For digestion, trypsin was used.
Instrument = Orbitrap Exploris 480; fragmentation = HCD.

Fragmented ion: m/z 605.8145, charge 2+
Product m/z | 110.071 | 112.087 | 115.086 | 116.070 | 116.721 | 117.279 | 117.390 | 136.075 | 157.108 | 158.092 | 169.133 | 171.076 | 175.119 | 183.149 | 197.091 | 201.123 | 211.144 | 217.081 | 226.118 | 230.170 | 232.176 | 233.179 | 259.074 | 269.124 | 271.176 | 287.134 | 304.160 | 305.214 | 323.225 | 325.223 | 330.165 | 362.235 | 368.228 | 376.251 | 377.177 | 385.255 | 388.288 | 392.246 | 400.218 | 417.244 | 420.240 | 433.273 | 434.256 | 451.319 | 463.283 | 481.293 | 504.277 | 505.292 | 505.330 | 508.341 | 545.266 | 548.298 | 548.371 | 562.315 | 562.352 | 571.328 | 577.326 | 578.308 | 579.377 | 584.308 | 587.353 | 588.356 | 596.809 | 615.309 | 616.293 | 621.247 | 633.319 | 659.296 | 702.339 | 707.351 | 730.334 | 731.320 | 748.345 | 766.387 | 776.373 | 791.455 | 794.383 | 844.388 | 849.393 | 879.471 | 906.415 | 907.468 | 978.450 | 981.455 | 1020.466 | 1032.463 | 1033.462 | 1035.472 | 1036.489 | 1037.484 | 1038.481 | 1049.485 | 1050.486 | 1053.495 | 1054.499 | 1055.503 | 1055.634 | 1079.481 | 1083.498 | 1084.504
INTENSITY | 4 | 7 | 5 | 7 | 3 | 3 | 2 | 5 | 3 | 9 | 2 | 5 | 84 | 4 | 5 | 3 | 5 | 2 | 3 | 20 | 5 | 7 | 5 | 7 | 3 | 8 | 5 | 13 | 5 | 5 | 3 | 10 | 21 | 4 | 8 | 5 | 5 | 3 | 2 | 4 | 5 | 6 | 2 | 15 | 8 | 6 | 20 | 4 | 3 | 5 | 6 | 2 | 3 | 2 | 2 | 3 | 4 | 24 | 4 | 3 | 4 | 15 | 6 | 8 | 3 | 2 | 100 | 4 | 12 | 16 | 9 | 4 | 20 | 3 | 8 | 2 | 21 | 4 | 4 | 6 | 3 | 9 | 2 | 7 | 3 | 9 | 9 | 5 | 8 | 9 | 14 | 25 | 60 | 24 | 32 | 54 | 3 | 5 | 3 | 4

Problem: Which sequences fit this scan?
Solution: (tmtpro)-GTN(deam)ESLER (confident)

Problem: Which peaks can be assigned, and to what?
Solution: {"imm R-NH3": 112.09, "y(1)-H2O": 157.11, "y(1)-NH3": 158.09, "y(1)": 175.12, "y(2)-NH3": 287.13, "y(2)": 304.16, "whole tag": 305.21, "internal ESL": 330.17, "b(1)": 362.24, "y(3)-NH3": 400.22, "y(3)": 417.24, "b(2)": 463.28, "y(4)": 504.28, "b(3)": 578.31, "parent-H2O++": 596.81, "y(5)-H2O": 615.31, "y(5)-NH3": 616.29, "y(5)": 633.32, "b(4)": 707.35, "y(6)-H2O": 730.33, "y(6)-NH3": 731.32, "y(6)": 748.35, "a(5)": 766.39, "b(5)-H2O": 776.37, "b(5)": 794.38, "y(7)": 849.39, "a(6)": 879.47, "b(6)": 907.47}

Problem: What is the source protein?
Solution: Vimentin (VIM, P08670), residues 335 to 342 (other genes whose proteins hold it: 1).

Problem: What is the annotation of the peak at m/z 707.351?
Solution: m/z 707.351 is labelled b(4), which refers to the first 4 residues (GTNE), charge 1+.

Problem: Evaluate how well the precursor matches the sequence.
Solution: The m/z calculates to 605.8154, so the error is -1.4 ppm.